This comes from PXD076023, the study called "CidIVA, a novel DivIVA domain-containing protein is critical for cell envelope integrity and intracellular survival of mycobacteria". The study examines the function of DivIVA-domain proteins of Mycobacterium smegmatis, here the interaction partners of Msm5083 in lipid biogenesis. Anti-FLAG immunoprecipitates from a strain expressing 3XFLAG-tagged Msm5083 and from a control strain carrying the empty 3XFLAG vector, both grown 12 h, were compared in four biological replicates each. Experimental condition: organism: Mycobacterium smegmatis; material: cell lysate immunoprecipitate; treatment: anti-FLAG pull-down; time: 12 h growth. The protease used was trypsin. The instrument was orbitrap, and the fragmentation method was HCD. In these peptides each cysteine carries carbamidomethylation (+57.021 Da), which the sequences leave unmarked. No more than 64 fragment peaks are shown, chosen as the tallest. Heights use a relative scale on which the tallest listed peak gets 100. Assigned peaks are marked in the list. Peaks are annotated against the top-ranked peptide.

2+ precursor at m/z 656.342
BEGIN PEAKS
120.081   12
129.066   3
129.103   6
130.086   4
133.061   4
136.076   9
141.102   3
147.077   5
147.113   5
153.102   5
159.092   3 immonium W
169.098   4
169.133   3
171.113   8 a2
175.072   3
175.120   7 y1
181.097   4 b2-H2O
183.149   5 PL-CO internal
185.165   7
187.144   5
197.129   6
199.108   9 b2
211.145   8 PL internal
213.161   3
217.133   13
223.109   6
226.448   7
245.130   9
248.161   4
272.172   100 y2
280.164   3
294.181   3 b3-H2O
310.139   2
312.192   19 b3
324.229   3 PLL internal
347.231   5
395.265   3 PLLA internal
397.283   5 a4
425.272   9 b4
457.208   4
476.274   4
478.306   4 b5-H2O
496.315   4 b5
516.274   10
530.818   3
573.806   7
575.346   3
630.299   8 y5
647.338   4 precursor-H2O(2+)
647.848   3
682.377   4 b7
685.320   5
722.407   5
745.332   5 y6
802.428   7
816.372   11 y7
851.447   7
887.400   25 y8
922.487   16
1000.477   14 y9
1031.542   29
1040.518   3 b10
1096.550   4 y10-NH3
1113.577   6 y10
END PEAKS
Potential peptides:
* TPLLAADWGDPR	90%
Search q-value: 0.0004; Residues whose order the peaks leave open: T1-P2, W8-D10